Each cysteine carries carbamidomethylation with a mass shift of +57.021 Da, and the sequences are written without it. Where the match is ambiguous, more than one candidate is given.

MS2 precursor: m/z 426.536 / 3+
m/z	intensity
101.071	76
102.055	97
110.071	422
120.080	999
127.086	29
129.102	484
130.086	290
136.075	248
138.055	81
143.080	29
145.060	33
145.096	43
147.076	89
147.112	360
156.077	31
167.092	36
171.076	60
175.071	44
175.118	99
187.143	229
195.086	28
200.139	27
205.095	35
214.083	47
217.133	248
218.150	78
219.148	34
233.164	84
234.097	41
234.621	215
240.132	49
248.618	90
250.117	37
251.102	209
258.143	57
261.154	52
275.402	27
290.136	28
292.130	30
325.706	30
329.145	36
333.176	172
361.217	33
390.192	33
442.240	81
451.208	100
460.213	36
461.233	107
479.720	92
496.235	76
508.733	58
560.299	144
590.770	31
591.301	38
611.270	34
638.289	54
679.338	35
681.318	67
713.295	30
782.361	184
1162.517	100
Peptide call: PFGGHTANYGEK
Confidence: 98%
Chemical formula: C57H80N16O18
Monoisotopic mass: 1276.5836 Da
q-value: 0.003
Neutral mass: 1276.586 Da
Peak labels: 120.080 is immonium F, 129.102 is y1-H2O, 110.071 is immonium H, 147.112 is y1, 130.086 is y1-NH3, 217.133 is a2, 136.075 is immonium Y, 782.361 is b8, 333.176 is y3, 1162.517 is y11-H2O, 451.208 is y8-H2O++, 102.055 is immonium E, 479.720 is y9-H2O++, 248.618 is b5++, 496.235 is b5, 681.318 is y6, 508.733 is y10-NH3++, 258.143 is y2-H2O, 167.092 is y3++, 460.213 is y8++, 205.095 is int. FG, 590.770 is y11++, 195.086 is int. GH, 290.136 is b6-H2O++

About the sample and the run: The protease here was trypsin. Source instrument: Q Exactive. Multiply charged fragments may be listed at their singly charged m/z, since the data were charge-deconvoluted.